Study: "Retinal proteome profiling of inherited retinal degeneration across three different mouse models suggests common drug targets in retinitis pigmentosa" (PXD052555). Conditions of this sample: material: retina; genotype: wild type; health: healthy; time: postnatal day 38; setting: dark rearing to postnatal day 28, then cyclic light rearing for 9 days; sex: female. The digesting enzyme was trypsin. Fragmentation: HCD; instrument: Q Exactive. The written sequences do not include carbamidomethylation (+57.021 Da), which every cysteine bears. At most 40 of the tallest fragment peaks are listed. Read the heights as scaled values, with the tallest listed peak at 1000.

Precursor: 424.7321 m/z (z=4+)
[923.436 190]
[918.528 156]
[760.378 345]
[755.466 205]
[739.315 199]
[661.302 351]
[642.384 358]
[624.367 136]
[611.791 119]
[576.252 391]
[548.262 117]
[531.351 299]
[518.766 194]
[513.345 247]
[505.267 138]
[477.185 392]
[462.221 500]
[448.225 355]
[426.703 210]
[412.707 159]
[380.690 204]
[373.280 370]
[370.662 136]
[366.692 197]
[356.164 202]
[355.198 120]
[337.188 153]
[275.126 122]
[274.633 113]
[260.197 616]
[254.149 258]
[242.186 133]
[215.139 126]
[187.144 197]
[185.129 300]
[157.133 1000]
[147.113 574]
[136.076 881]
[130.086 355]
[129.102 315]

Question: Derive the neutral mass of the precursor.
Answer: The neutral mass is 1694.899 Da, from (m/z − 1.00728) × 4.

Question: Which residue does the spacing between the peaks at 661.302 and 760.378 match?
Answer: The gap equals 99.076 and corresponds to valine (V), which has a residue mass of 99.068.

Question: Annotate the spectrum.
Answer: 147.113 = y1 +K | 260.197 = y2 +L | 373.280 = y3 +L | 187.144 = y3^2 | 531.351 = y5 +GT | 185.129 = b2 +AL | 661.302 = b6 | 760.378 = b7 +V | 380.690 = b7^2 | 923.436 = b8 +Y | 462.221 = b8^2 | 518.766 = b9^2 +L | 611.791 = b11^2 +EG | 129.102 = y1-18 | 130.086 = y1-17 | 242.186 = y2-18 | 513.345 = y5-18 | 642.384 = y6-18 | 755.466 = y7-18 | 918.528 = y8-18 | 254.149 = b3-18 | 157.133 = a2 | 215.139 = internal TL | 275.126 = internal HH | 477.185 = internal SDHH | 505.267 = internal VYLE | 136.076 = immonium Y

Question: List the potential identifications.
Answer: ALSDHHVYLEGTLLK
Reliability: almost certain

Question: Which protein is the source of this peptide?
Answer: Fructose-bisphosphate aldolase C (Aldoc, P05063), residues 216 to 230; the same sequence is also encoded elsewhere (other genes: 3).

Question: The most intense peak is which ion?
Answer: For m/z 157.133, the assignment is a2: the first 2 residues (AL), charge 1+, minus CO.